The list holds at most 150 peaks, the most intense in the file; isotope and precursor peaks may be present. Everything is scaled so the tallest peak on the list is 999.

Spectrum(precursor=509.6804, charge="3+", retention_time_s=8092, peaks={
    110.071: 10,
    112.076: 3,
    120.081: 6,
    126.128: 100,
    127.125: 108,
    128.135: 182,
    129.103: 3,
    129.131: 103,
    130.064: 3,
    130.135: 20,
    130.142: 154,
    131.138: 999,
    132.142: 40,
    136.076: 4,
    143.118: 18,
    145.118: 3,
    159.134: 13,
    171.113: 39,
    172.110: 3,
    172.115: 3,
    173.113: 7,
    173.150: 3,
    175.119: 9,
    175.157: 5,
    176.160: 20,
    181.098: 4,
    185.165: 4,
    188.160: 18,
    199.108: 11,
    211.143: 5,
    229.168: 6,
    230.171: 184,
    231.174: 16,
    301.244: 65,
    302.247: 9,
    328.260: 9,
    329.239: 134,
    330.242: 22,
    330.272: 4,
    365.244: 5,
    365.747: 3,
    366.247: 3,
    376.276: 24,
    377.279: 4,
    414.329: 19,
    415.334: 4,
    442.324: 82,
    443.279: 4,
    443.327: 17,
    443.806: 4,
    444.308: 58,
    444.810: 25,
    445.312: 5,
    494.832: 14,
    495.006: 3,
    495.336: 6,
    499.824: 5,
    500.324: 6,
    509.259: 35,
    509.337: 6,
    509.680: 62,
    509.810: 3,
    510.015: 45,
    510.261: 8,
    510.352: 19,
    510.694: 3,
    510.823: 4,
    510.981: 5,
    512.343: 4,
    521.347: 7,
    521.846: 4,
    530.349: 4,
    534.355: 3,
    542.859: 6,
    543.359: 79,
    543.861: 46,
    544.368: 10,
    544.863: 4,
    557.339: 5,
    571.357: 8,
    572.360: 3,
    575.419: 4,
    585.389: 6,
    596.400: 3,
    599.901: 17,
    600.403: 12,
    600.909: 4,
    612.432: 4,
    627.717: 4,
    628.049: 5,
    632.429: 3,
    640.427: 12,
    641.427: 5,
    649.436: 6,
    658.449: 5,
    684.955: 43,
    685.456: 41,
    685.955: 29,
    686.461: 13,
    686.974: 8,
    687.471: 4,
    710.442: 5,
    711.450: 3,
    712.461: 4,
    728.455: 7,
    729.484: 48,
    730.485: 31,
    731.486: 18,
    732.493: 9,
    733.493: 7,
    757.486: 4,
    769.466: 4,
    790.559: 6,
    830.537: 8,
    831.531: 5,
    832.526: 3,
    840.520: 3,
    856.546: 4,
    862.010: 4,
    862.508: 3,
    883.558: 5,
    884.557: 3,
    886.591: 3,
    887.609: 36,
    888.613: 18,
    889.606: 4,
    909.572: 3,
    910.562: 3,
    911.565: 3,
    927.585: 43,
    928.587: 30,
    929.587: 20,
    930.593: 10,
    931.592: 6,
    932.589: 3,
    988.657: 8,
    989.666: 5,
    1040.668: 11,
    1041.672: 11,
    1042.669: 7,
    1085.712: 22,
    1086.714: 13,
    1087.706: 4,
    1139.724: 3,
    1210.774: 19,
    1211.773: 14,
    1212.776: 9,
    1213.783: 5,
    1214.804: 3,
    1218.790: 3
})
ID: [+229.1629]-VIPTPGK[+229.1629]K[+229.1629]
Probability correct: 99%
Elemental formula: C63[13C]12H130N13[15N]3O16 | Calculated monoisotopic mass: 1526.0164 Da | Share of listed intensity explained: 77% | Bond coverage: 6 of 7 | Species: Mus musculus | Residues the ladder does not order: G6-K7
Peak identities:
y1 +K[+229.1629]	376.28
y3 +GK[+229.1629]	790.56
y4 +P	887.61
y4(2+)	444.31
y5 +T	988.66
y5(2+)	494.83
y6 +P	1085.71
y6(2+)	543.36
y7(2+) +I	599.90
b1 +[+229.1629]-V	329.24
b2 +I	442.32
b4 +PT	640.43
y6-H2O(2+)	534.36
a1	301.24
a2	414.33
a4	612.43
p(3+)	509.68
int(PT-CO)	171.11
int(PT-H2O)	181.10
int(PT)	199.11
int(IP)	211.14
int(PGK[+229.1629])	512.34
int(PTPGK[+229.1629])	710.44
cleaved tag	230.17
reporter ion	126.13
reporter ion	127.13
reporter ion	128.14
reporter ion	129.13
reporter ion	130.14
reporter ion	130.14
reporter ion	131.14
reporter ion isotope	132.14
int(PT-CO) isotope	172.12
cleaved tag isotope	231.17
a1 isotope	302.25
b1 isotope	330.24
y1 isotope	377.28
a2 isotope	415.33
b2 isotope	443.33
y4(2+) isotope	444.81
y4(2+) 2nd isotope	445.31
y5(2+) isotope	495.34
p(3+) isotope	510.02
p(3+) 2nd isotope	510.35
y6(2+) isotope	543.86
y7(2+) isotope	600.40
y7(2+) 2nd isotope	600.91
b4 isotope	641.43
int(PTPGK[+229.1629]) isotope	711.45
y4 isotope	888.61
y5 isotope	989.67
y6 isotope	1086.71

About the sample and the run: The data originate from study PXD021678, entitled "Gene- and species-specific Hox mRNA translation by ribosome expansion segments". Sampled organism(s): Mus musculus. 4xS1m aptamer RNA affinity pulldown from cryomilled lysates, RNase A elution, reduction/alkylation, trypsin digestion, C18 desalting, TMT 6plex labelling; nano-UPLC C18 180 min gradient, Orbitrap Elite data-dependent top-15 HCD. The sample: strain: C3H/10T1/2; material: cell lysate; extract: 4xS1m aptamer RNA pulldown, RNase A eluate. Digestion enzyme: trypsin. Which instrument and fragmentation? LTQ Orbitrap Elite and HCD.